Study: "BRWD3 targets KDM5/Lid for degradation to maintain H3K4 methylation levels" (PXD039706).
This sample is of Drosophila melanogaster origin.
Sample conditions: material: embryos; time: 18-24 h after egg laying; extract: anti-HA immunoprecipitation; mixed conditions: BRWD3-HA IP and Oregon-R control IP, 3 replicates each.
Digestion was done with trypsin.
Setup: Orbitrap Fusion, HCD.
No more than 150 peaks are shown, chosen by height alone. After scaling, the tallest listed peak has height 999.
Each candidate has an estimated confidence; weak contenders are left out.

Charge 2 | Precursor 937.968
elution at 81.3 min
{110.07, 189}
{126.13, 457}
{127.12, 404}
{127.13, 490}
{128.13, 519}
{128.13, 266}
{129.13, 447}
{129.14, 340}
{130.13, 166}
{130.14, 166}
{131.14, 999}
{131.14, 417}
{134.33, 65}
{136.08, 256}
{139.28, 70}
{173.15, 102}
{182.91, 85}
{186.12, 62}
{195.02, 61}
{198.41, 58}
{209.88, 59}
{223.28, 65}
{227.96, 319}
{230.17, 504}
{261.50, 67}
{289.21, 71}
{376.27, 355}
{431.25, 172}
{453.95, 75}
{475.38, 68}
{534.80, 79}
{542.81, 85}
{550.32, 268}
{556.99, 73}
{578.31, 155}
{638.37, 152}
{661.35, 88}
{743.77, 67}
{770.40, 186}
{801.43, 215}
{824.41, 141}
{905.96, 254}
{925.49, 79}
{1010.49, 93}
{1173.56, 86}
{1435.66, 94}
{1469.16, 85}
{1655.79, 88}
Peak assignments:
| m/z | ion |
|---|---|
| 376.27 | y1 |
| 638.37 | y3 |
| 801.43 | y4 |
| 431.25 | b2 |
| 578.31 | b3 |
| 661.35 | b4-CH4SO |
| 824.41 | b5-CH4SO |
| 1010.49 | b6-CH4SO |
| 1173.56 | b7-CH4SO |
| 1435.66 | b9-CH4SO |
| 289.21 | a1 |
| 550.32 | a3 |
| 905.96 | precursor-CH4SO²⁺ |
| 136.08 | imm(Y) |
| 230.17 | cleaved tag |
| 126.13 | tag reporter |
| 127.12 | tag reporter |
| 127.13 | tag reporter |
| 128.13 | tag reporter |
| 128.13 | tag reporter |
| 129.13 | tag reporter |
| 129.14 | tag reporter |
| 130.13 | tag reporter |
| 130.14 | tag reporter |
| 131.14 | tag reporter |
| 131.14 | tag reporter |
Possible identities:
1. (tmt)-SNFM(ox)YWYFDK(tmt), strong
Mods: a TMT 6/10/11-plex tag on the N-terminus, oxidation on M4 and a TMT 6/10/11-plex tag on K10 | Formula: C85[13C]8H125N15[15N]2O22S | Monoisotopic mass: 1873.9115 Da | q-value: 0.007 | From protein: Protein mesh (mesh, Q0KHY3) | Species: Drosophila melanogaster